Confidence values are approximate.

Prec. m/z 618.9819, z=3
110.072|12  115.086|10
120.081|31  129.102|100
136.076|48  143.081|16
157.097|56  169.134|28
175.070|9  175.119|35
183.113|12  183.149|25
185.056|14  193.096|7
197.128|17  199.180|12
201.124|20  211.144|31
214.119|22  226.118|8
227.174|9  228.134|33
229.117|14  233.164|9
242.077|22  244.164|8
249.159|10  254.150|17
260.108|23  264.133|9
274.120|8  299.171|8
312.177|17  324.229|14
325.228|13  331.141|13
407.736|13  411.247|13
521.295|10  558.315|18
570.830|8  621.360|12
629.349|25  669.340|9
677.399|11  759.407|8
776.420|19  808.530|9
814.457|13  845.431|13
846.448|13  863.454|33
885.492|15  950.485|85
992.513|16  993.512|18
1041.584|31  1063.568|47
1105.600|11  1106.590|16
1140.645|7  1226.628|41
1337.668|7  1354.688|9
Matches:
#1 GVAAAMQYLSSFAFVHR | secure
Mods: none | Theoretical neutral mass: 1853.9247 Da | Precursor error: -0.4 ppm | Cleavages seen: 14 of 16 | Observed mass: 1853.924 Da | Order not fixed by the main ion series: G1-V2, A5-M6
Marked peaks:
110.072|12(imm. H)  115.086|10(int AA-CO)
120.081|31(imm. F)  129.102|100(a_2)
136.076|48(imm. Y)  143.081|16(int AA)
157.097|56(b_2)  169.134|28(?)
175.070|9(int SS)  175.119|35(y_1)
183.113|12(int LS-H2O)  183.149|25(?)
185.056|14(?)  193.096|7(?)
197.128|17(?)  199.180|12(?)
201.124|20(int LS)  211.144|31(?)
214.119|22(int AAA)  226.118|8(?)
227.174|9(?)  228.134|33(b_3)
229.117|14(?)  233.164|9(?)
242.077|22(?)  244.164|8(?)
249.159|10(?)  254.150|17(?)
260.108|23(int MQ)  264.133|9(?)
274.120|8(int AAM)  299.171|8(b_4)
312.177|17(y_2)  324.229|14(?)
325.228|13(?)  331.141|13(int AMQ)
407.736|13(?)  411.247|13(y_3)
521.295|10(?)  558.315|18(y_4)
570.830|8(?)  621.360|12(?)
629.349|25(y_5)  669.340|9(y_11-NH3++)
677.399|11(?)  759.407|8(?)
776.420|19(y_6)  808.530|9(?)
814.457|13(?)  845.431|13(?)
846.448|13(?)  863.454|33(y_7)
885.492|15(?)  950.485|85(y_8)
992.513|16(?)  993.512|18(?)
1041.584|31(?)  1063.568|47(y_9)
1105.600|11(?)  1106.590|16(?)
1140.645|7(?)  1226.628|41(y_10)
1337.668|7(y_11-NH3)  1354.688|9(y_11)

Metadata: Sample conditions: run type: standard. The peptide ions were fragmented by HCD. Source: synthetic peptides.